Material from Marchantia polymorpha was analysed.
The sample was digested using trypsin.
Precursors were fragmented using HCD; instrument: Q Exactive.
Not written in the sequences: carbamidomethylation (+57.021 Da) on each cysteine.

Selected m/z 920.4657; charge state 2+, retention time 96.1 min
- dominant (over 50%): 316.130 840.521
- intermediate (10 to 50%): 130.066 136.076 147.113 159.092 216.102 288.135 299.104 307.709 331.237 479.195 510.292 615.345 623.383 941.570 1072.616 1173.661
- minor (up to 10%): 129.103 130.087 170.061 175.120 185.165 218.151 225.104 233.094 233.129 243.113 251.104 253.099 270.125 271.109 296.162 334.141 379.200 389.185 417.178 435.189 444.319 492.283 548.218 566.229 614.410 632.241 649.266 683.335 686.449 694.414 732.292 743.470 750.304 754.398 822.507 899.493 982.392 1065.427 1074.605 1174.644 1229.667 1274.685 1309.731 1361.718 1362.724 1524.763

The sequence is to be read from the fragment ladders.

The precursor m/z of 920.4657 at charge 2+ translates to a neutral mass of 1838.917 Da.

We read the y series from the C-terminus, starting from water plus a proton (19.018):
y1 147.113: +128.095 = K
y2 218.151: +71.038 = A
y3 331.237: +113.086 = L/I
y4 444.319: +113.082 = L/I
y ion 743.470: +299.151 = a mass that would fit L/I + W
y ion 840.521: +97.051 = P
y ion 941.570: +101.049 = T
y ion 1072.616: +131.046 = M
y ion 1173.661: +101.045 = T
Spacing between the final y ion and MH+: 666.26 = an unresolved gap

Starting from a proton (1.007), the b series reads from the N-terminus:
b2 316.130: +315.123 = a mass that would fit E + W
b3 479.195: +163.065 = Y
b4 566.229: +87.034 = S

Given the precursor mass, the b ion at 566.229 and the y ion at 1173.661 break bonds that are 101.04 apart: T

So far the sequence reads [315.123 Da]YSTTMTP[299.151 Da]LLAK, with masses in place of the unread parts. I and L are not distinguished.

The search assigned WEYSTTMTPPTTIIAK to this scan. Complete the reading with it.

Gap 315.123 -> WE (315.122)
Gap 299.151 -> PTT (299.148)
The whole peptide comes to 1838.912 Da, against 1838.917 measured.

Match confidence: near certain
Marked peaks:
mz,ion
129.103,y1-H2O
130.087,y1-NH3
136.076,imm. Y
147.113,y1
159.092,imm. W
218.151,y2
233.094,int(TM)
251.104,int(YS)
288.135,a2
296.162,int(TPP)
316.130,b2
331.237,y3
435.189,int(TTMT)
444.319,y4
479.195,b3
510.292,int(PPTTI)
548.218,b4-H2O
566.229,b4
623.383,int(PPTTII)
649.266,b5-H2O
743.470,y7
750.304,b6-H2O
754.398,y14-NH3^2
822.507,y8-H2O
840.521,y8
941.570,y9
982.392,b8-H2O
1072.616,y10
1173.661,y11